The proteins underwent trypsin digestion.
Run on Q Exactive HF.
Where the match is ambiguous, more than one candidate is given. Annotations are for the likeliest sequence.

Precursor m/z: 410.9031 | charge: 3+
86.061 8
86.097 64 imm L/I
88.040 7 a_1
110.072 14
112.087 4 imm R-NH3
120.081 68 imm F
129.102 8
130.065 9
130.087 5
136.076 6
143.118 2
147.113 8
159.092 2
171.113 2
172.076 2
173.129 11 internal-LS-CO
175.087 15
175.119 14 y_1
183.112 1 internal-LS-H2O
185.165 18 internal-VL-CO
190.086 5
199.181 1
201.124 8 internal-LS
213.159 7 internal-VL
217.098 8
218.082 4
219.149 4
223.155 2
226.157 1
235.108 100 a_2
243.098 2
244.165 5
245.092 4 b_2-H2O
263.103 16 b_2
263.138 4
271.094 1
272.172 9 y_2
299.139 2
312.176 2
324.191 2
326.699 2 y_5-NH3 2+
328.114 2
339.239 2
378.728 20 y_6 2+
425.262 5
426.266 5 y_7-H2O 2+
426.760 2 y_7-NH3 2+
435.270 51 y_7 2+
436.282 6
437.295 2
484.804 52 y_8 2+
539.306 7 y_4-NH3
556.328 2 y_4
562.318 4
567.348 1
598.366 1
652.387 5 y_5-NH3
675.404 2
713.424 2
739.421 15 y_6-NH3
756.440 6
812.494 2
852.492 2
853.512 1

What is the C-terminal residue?
Arginine (R).

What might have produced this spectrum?
DFVLSLQRPR (confident)

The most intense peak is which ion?
The peak at m/z 235.108 is the ion a_2, which here means the first 2 residues (DF), charge 1+, minus CO.

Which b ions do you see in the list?
b2.